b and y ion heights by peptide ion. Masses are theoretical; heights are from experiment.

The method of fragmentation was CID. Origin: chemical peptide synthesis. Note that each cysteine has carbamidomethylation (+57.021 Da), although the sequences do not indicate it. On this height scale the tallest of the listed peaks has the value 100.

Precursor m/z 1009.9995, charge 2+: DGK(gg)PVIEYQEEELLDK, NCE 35
BEGIN PEAKS
375.224|2.00 "y3"
415.194|37.01 "b3"
488.308|2.00 "y4"
611.315|5.00 "b5"
617.350|2.00 "y5"
724.399|12.00 "b6"
746.393|3.00 "y6"
802.906|11.00 "y13(2+)"
853.441|7.00 "b7"
875.436|4.00 "y7"
923.975|15.00 "y14(2+)"
952.486|8.00 "y15(2+)"
1144.563|2.00 "b9"
1166.558|18.01 "y9"
1273.606|1.00 "b10"
1295.600|31.01 "y10"
1402.649|2.00 "b11"
1408.684|18.01 "y11"
1507.753|2.00 "y12"
1531.691|2.00 "b12"
1604.805|100.00 "y13"
1644.775|2.00 "b13"
1757.859|2.00 "b14"
END PEAKS

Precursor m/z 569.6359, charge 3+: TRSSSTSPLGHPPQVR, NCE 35
BEGIN PEAKS
175.119|1.00 "y1"
250.153|1.00 "y4(2+)"
258.156|1.00 "b2"
298.679|18.01 "y5(2+)"
345.188|1.00 "b3"
367.209|8.00 "y6(2+)"
395.720|4.00 "y7(2+)"
402.246|2.00 "y3"
452.262|1.00 "y8(2+)"
459.238|1.00 "b9(2+)"
487.749|2.00 "b10(2+)"
499.299|15.00 "y4"
500.788|9.00 "y9(2+)"
519.252|2.00 "b5"
544.304|4.00 "y10(2+)"
556.278|37.99 "b11(2+)"
596.352|100.00 "y5"
604.805|4.00 "b12(2+)"
638.344|2.00 "y12(2+)"
681.860|1.00 "y13(2+)"
707.332|13.00 "b7"
717.360|4.00 "b14(2+)"
725.376|7.00 "y14(2+)"
733.410|7.00 "y6"
766.894|8.00 "b15(2+)"
790.432|10.00 "y7"
903.516|2.00 "y8"
917.469|10.00 "b9"
974.490|31.01 "b10"
1111.549|7.00 "b11"
END PEAKS

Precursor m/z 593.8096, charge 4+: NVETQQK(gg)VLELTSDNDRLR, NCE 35
BEGIN PEAKS
187.115|1.00 "y4(3+)"
214.119|4.00 "b2"
337.191|2.00 "y5(2+)"
343.161|2.00 "b3"
394.704|1.00 "y6(2+)"
438.220|4.00 "y7(2+)"
444.209|4.00 "b4"
471.736|3.00 "b7(2+)"
477.591|2.00 "y12(3+)"
488.744|9.00 "y8(2+)"
521.270|5.00 "b8(2+)"
545.286|14.00 "y9(2+)"
558.304|4.00 "y13(3+)"
559.331|3.00 "y4"
572.267|5.00 "b5"
577.812|5.00 "b9(2+)"
600.990|2.00 "y14(3+)"
609.807|21.00 "y10(2+)"
642.333|2.00 "b10(2+)"
666.349|33.01 "y11(2+)"
673.374|1.00 "y5"
677.359|17.00 "y16(3+)"
695.678|1.00 "b17(3+)"
698.875|3.00 "b11(2+)"
700.326|3.00 "b6"
715.884|9.00 "y12(2+)"
720.373|100.00 "y17(3+)"
749.399|1.00 "b12(2+)"
753.396|3.00 "y18(3+)"
788.401|1.00 "y6"
836.952|2.00 "y13(2+)"
1041.532|1.00 "b8"
END PEAKS